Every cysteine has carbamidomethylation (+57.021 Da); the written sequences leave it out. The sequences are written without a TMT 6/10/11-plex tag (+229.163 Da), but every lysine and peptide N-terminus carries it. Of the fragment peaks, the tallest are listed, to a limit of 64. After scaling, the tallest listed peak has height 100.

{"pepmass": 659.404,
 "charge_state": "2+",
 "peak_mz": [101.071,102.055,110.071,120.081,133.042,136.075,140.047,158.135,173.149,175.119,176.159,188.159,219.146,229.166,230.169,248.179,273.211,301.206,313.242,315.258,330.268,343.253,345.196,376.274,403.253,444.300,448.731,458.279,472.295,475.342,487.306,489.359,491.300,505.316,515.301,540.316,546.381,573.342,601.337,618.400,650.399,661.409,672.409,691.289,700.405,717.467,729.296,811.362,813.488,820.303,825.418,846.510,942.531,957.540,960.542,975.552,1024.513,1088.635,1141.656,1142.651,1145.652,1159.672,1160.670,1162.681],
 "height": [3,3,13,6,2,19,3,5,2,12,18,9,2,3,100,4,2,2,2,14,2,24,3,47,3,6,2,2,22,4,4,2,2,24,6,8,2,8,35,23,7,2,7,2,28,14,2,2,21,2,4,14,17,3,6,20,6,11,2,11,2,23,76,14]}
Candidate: LEEVIEK
Confidence in the match: 50%
Lower-ranked matches: IEEVIEK 50%
The sequence fits with Ile and with Leu.
Observed mass: 1316.793 Da
Peak annotations under the best match:
ion	m/z
tag ion	230.169
y1	376.274
b3	601.337
b4	700.405
y2	505.316
b1	343.253
y3	618.400
b2	472.295
b5	813.488
y6	975.552
b6	942.531
y4	717.467
y5	846.510
a1	315.258
a3	573.342
precursor-H2O²⁺	650.399
a4	672.409
a2	444.300
y2-H2O	487.306
E immonium	102.055
y6-H2O	957.540

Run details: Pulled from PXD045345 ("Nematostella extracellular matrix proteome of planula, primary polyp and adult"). The sample was taken from Nematostella vectensis. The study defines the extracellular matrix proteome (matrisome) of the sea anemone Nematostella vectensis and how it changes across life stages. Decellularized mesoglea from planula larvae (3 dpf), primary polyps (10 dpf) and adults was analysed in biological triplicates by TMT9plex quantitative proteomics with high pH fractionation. Sample details: material: decellularized mesoglea (extracellular matrix). The protease used was trypsin. MS used: Q Exactive.